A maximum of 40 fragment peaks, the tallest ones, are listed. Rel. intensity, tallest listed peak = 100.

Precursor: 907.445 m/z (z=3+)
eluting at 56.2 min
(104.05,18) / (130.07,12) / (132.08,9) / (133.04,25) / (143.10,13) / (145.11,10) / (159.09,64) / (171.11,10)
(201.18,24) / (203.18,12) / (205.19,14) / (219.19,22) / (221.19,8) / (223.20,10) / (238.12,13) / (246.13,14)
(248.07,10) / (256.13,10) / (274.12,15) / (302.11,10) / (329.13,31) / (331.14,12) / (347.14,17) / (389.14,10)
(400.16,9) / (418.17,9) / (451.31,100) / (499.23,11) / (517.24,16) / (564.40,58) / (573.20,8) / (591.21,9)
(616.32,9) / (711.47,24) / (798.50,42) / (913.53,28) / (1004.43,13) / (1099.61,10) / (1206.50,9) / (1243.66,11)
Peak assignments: 104.05 (imm. M), 133.04 (imm. C(cam)), 159.09 (imm. W), 171.11 (int. LG), 246.13 (int. C[Carbamidomethyl]L-CO), 248.07 (int. SC[Carbamidomethyl]), 274.12 (int. C[Carbamidomethyl]L), 302.11 (int. WD), 329.13 (b3-H2O), 331.14 (int. C[Carbamidomethyl]LG), 347.14 (b3), 389.14 (int. SWD), 418.17 (int. SC[Carbamidomethyl]LG), 451.31 (y1), 499.23 (b5-H2O), 517.24 (b5), 564.40 (y2), 616.32 (b6), 711.47 (y3), 798.50 (y4), 913.53 (y5), 1004.43 (b10), 1099.61 (y6), 1206.50 (b12), 1243.66 (y8)
Match: VSC[Carbamidomethyl]LGVTDDGMAVATGSWDSFLK[iTRAQ8plex] 99%
Cleavages seen: 12 of 22
Observed mass: 2719.313 Da

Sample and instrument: The proteins were cleaved with trypsin. Data were collected on Q Exactive.